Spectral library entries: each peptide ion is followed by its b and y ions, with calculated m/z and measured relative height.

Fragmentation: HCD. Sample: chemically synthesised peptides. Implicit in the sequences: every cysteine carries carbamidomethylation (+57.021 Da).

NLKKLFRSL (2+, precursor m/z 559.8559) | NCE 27
132.1019[3] <y_1+>, 228.1343[19] <b_2+>, 356.2292[5] <b_3+>, 446.2924[54] <y_7++>, 450.7925[10] <b_7++>, 484.3242[6] <b_4+>,
502.8344[11] <y_8++>, 522.3035[22] <y_4+>, 597.4083[7] <b_5+>, 635.3875[52] <y_5+>, 763.4825[100] <y_6+>, 891.5775[51] <y_7+>

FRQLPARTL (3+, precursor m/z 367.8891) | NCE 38
132.1019[3] <y_1+>, 216.6213[5] <b_3++>, 233.1496[9] <y_2+>, 279.1739[7] <y_5++>, 304.1768[100] <b_2+>, 389.2507[10] <y_3+>,
432.2354[59] <b_3+>, 460.2878[54] <y_4+>, 545.3195[6] <b_4+>, 557.3406[97] <y_5+>, 670.4246[1] <y_6+>

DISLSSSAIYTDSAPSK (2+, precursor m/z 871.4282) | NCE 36
147.1128[20] <y_1+>, 229.1183[51] <b_2+>, 234.1448[13] <y_2+>, 316.1503[58] <b_3+>, 331.1976[100] <y_3+>, 402.2347[19] <y_4+>,
489.2667[28] <y_5+>, 705.3414[12] <y_7+>, 868.4047[42] <y_8+>, 981.4888[14] <y_9+>, 1052.5259[16] <y_10+>, 1226.5900[13] <y_12+>,
1313.6219[23] <y_13+>

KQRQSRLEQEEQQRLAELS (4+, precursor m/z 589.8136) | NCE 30
106.0499[12] <y_1+>, 219.1339[4] <y_2+>, 348.1765[1] <y_3+>, 385.5511[1] <b_9+++>, 392.7305[1] <b_6++>, 428.5653[1] <b_10+++>,
471.5795[1] <b_11+++>, 513.7938[1] <b_8++>, 577.8231[1] <b_9++>, 608.9857[2] <b_14+++>, 628.3525[1] <b_5+>, 642.3444[2] <b_10++>,
646.6803[2] <b_15+++>, 670.3594[13] <b_16+++>, 688.3988[1] <y_6+>, 706.8657[3] <b_11++>, 713.3735[100] <b_17+++>, 751.0682[35] <b_18+++>,
770.8950[1] <b_12++>, 816.4574[1] <y_7+>, 1069.5566[1] <b_17++>

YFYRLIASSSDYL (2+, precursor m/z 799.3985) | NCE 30
132.1019[12] <y_1+>, 295.1652[45] <y_2+>, 311.1390[8] <b_2+>, 464.2580[4] <b_7++>, 630.3035[15] <b_4+>, 743.3875[16] <b_5+>,
856.4716[46] <b_6+>, 927.5087[45] <b_7+>, 1014.5407[17] <b_8+>, 1101.5728[8] <b_9+>, 1188.6047[6] <b_10+>, 1287.6580[9] <y_11+>,
1303.6317[100] <b_11+>, 1466.6951[5] <b_12+>

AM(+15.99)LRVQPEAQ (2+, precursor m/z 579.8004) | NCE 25
147.0764[46] <y_1+>, 218.1135[43] <y_2+>, 219.0798[4] <b_2+>, 332.1638[1] <b_3+>, 347.1561[1] <y_3+>, 358.1996[6] <b_6++>,
406.7260[5] <b_7++>, 444.2089[73] <y_4+>, 471.2473[23] <b_8++>, 488.2650[3] <b_4+>, 506.7658[27] <b_9++>, 544.2819[1] <y_9++>,
572.2675[2] <y_5+>, 587.3334[5] <b_5+>, 671.3359[1] <y_6+>, 715.3920[100] <b_6+>, 812.4447[1] <b_7+>, 827.4370[2] <y_7+>,
940.5211[4] <y_8+>, 941.4873[39] <b_8+>, 1012.5244[43] <b_9+>

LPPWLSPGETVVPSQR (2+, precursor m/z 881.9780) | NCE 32
175.1190[3] <y_1+>, 211.1441[15] <b_2+>, 303.1775[1] <y_2+>, 308.1969[4] <b_3+>, 390.2096[1] <y_3+>, 487.2623[20] <y_4+>,
494.2762[20] <b_4+>, 535.2855[2] <y_10++>, 578.8015[1] <y_11++>, 586.3307[4] <y_5+>, 607.3602[10] <b_5+>, 685.3992[2] <y_6+>,
694.3923[5] <b_6+>, 728.3832[1] <y_13++>, 776.9095[6] <y_14++>, 786.4468[6] <y_7+>, 791.4450[1] <b_7+>, 825.4359[100] <y_15++>,
915.4894[2] <y_8+>, 972.5109[4] <y_9+>, 977.5091[1] <b_9+>, 1069.5636[51] <y_10+>, 1156.5957[43] <y_11+>, 1177.6252[1] <b_11+>,
1269.6797[16] <y_12+>, 1276.6936[1] <b_12+>, 1455.7590[6] <y_13+>, 1552.8118[42] <y_14+>

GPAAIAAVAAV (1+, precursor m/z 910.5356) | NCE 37
118.0863[1] <y_1+>, 155.0815[17] <b_2+>, 189.1234[3] <y_2+>, 226.1186[70] <b_3+>, 260.1605[1] <y_3+>, 297.1557[100] <b_4+>,
410.2398[25] <b_5+>, 481.2769[29] <b_6+>, 552.3140[21] <b_7+>, 651.3824[4] <b_8+>, 722.4196[1] <b_9+>

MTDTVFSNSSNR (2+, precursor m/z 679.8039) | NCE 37
175.1190[9] <y_1+>, 233.0954[18] <b_2+>, 289.1619[3] <y_2+>, 348.1224[9] <b_3+>, 376.1939[4] <y_3+>, 449.1701[10] <b_4+>,
463.2259[9] <y_4+>, 548.2385[1] <b_5+>, 577.2689[11] <y_5+>, 664.3009[41] <y_6+>, 811.3693[100] <y_7+>, 910.4377[25] <y_8+>,
1011.4854[18] <y_9+>, 1126.5123[22] <y_10+>, 1227.5601[8] <y_11+>

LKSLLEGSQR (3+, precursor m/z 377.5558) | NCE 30
175.1190[28] <y_1+>, 195.6084[7] <y_3++>, 224.1192[2] <y_4++>, 242.1863[18] <b_2+>, 303.1775[16] <y_2+>, 329.2183[8] <b_3+>,
371.2289[3] <b_7++>, 390.2096[18] <y_3+>, 442.3024[17] <b_4+>, 447.2310[100] <y_4+>, 509.2880[8] <y_9++>, 555.3865[7] <b_5+>,
576.2736[51] <y_5+>, 689.3577[3] <y_6+>, 889.4738[3] <y_8+>